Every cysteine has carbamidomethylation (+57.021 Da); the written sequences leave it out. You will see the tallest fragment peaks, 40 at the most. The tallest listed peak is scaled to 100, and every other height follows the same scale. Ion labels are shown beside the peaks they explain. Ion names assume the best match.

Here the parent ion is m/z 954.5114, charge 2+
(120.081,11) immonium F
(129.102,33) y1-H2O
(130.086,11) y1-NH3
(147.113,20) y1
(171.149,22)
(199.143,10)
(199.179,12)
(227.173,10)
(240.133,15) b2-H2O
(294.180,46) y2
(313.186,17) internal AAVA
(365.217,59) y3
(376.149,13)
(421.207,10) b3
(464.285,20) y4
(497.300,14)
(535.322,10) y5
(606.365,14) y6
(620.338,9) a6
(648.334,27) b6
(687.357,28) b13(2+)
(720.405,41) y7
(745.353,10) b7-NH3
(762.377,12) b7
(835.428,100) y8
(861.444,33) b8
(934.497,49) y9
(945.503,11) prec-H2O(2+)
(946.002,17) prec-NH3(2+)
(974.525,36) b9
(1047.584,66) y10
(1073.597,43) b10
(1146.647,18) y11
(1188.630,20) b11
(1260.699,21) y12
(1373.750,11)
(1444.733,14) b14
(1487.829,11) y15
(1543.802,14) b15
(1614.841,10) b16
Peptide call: KEYGGLNVLVN(deam)NAAVAFK
How sure: 98%
Also possible: none in contention
Elemental formula: C87H138N22O26 | Monoisotopic mass: 1907.0153 Da | Mass error: -3.7 ppm | Intensity explained: 90% | Protein match: Carbonyl reductase [NADPH] 3 (CBR3, O75828) | Species: Homo sapiens

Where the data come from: The sample is from Homo sapiens. The peptides come from proteins digested with trypsin. Ions fragmented via HCD.